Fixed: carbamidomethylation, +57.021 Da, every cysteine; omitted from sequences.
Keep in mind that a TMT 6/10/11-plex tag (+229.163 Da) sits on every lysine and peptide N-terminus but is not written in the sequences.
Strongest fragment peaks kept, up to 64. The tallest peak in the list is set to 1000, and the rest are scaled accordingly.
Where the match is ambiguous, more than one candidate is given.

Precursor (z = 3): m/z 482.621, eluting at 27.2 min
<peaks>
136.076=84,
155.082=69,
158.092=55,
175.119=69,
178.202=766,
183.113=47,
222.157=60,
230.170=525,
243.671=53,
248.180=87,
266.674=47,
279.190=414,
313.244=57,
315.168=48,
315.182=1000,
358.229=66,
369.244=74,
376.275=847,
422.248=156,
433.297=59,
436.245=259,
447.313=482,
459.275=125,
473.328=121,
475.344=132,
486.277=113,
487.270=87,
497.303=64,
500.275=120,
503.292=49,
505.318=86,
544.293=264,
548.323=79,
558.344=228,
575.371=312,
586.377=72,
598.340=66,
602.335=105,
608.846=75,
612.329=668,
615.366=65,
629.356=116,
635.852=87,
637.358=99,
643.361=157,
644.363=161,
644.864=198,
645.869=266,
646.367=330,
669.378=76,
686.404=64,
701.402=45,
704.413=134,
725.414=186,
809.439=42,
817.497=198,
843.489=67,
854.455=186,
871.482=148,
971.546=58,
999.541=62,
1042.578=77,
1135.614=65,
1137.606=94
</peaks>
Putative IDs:
1. RQDLEQAK | 99%
Mods: only the fixed ones; Calculated monoisotopic mass: 1444.8404 Da; Bond coverage: 5 of 7; From protein: Coiled-coil and C2 domain-containing protein 1B (Cc2d1b, Q8BRN9); Residues: 547-554
Ion assignments:
y1	376.275
y2	447.313
y3	575.371
y4	704.413
y5	817.497
b3	629.356
b3(2+)	315.182
b5	871.482
b5(2+)	436.245
b6	999.541
b6(2+)	500.275
y3-NH3	558.344
y4-H2O	686.404
y7-H2O	1042.578
b2-NH3	497.303
b3-NH3	612.329
b4-NH3	725.414
b5-NH3	854.455
a5	843.489
a6	971.546
intact tag	230.170

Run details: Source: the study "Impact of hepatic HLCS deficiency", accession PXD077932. The sample was sourced from Mus musculus. Peptides were generated by digestion with trypsin. The fragmentation method was HCD, and the measurements were made on Orbitrap Fusion Lumos.